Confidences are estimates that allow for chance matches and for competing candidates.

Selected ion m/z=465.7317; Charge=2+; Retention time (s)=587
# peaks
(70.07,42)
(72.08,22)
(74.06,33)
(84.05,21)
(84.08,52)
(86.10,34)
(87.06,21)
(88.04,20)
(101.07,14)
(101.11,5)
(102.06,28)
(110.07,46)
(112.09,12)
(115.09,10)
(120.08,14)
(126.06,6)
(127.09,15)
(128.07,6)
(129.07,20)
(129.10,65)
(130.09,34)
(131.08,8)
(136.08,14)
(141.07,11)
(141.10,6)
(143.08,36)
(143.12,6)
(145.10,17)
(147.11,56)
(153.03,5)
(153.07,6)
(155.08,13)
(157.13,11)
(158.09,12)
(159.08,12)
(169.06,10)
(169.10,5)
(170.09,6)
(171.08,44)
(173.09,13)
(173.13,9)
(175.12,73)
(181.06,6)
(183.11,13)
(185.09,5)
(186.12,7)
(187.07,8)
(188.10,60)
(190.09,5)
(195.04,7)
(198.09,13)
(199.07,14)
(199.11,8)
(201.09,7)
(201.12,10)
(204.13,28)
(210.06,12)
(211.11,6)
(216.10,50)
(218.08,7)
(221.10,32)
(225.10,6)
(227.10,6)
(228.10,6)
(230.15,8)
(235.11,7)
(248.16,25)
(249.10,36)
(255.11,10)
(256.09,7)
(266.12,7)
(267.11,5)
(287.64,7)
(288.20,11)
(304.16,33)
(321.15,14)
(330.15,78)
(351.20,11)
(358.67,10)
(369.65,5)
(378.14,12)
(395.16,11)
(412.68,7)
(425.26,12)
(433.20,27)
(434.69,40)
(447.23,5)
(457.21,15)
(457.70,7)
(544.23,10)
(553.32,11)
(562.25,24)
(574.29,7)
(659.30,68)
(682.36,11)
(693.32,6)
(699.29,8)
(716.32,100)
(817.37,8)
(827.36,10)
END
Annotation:
175.12	y1
288.20	y2
425.26	y3
553.32	y4
682.36	y5
249.10	b2
378.14	b3
158.09	y1-NH3
84.05	a1
221.10	a2
457.21	p-NH3++
86.10	immonium L/I
101.07	immonium Q
102.06	immonium E
110.07	immonium H
112.09	immonium R-NH3
Possible sequences: {"[Gln->pyro-Glu]-QHEQHIR": "leaning, 75%", "PALSEEER": "doubtful, 5%"}
More than one peptide fits the precursor and some of the fragments.
Measured neutral mass: 929.449 Da

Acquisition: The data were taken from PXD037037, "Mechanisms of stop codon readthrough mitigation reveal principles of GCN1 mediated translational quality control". Species listed for the study: Caenorhabditis elegans and Homo sapiens. enzyme=trypsin. Fragmentation was carried out by HCD, with Q Exactive HF as the instrument.